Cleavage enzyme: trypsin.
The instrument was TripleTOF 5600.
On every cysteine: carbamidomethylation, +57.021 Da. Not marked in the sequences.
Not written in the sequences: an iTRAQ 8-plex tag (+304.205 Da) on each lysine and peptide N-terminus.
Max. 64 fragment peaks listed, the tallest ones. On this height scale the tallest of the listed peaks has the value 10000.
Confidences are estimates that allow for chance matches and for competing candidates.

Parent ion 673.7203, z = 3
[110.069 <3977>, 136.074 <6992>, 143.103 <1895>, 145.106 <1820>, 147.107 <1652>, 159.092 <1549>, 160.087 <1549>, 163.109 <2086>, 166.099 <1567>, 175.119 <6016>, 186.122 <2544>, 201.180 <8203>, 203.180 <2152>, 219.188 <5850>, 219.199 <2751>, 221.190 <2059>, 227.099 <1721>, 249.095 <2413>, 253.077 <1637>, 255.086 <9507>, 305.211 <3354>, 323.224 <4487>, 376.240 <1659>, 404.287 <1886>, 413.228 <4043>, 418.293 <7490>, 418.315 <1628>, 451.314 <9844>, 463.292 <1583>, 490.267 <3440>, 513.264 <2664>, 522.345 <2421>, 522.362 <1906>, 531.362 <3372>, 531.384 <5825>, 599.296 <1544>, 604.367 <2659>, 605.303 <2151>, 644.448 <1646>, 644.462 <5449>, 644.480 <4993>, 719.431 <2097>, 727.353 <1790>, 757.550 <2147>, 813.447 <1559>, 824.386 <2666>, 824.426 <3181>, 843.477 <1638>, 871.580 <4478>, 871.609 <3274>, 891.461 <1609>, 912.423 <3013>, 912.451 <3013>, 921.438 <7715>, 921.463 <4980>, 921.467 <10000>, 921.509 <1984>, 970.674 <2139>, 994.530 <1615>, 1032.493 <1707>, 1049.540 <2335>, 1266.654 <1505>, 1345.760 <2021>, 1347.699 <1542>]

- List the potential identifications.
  {"IILINVQPPQADHTR": "secure"}

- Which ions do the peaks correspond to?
  175.119 = y1, 413.228 = y3, 599.296 = y5, 727.353 = y6, 824.386 = y7, 921.463 = y8, 418.293 = b1, 531.384 = b2, 644.462 = b3, 757.550 = b4, 871.580 = b5, 970.674 = b6, 1032.493 = y9-NH3, 110.069 = immonium H, 305.211 = intact tag

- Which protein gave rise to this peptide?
  UspA domain-containing protein (Ahy_A07g032222, A0A445C6I5), residues 37 to 51.

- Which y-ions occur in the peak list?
  y1, y3, y5, y6, y7 and y8.

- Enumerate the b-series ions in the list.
  b1, b2, b3, b4, b5 and b6.